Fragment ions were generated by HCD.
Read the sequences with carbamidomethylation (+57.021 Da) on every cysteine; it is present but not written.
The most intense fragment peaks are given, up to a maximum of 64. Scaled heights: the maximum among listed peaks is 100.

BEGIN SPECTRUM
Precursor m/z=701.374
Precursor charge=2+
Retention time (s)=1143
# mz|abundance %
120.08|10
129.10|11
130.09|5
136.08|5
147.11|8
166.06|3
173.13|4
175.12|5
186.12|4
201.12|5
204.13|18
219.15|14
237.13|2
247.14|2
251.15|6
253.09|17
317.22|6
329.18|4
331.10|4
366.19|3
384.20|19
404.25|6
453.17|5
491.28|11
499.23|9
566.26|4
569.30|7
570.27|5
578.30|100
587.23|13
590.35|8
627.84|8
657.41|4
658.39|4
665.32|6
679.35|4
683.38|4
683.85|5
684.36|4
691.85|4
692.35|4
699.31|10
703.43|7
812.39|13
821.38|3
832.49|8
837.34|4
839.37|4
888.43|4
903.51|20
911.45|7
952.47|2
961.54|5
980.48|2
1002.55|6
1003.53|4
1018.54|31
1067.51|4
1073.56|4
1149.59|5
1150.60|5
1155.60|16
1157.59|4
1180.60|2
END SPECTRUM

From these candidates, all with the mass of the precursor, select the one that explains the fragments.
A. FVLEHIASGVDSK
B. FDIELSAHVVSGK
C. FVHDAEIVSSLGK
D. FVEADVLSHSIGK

Answer: C (FVHDAEIVSSLGK). A count of matched b and y ions gives 5 for A, 3 for B, 19 for C and 8 for D.

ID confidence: confident
Annotation:
m/z 578.30: y11++
m/z 1018.54: y10
m/z 903.51: y9
m/z 384.20: b3
m/z 204.13: y2
m/z 253.09: internal-HD
m/z 1155.60: y11
m/z 219.15: a2
m/z 812.39: b7
m/z 491.28: y5
m/z 129.10: y1-H2O
m/z 699.31: b6
m/z 120.08: imm(F)
m/z 499.23: b4
m/z 590.35: y6
m/z 147.11: y1
m/z 627.84: y12++
m/z 569.30: y11-H2O++
m/z 703.43: y7
m/z 911.45: b8
m/z 317.22: y3
m/z 404.25: y4
m/z 570.27: b5
m/z 201.12: internal-SL
m/z 130.09: y1-NH3
m/z 453.17: internal-HDAE
m/z 1067.51: b10-H2O
m/z 173.13: internal-SL-CO
m/z 186.12: y2-H2O
m/z 366.19: b3-H2O
m/z 237.13: internal-VH
m/z 980.48: b9-H2O
m/z 247.14: b2
m/z 1180.60: b11-H2O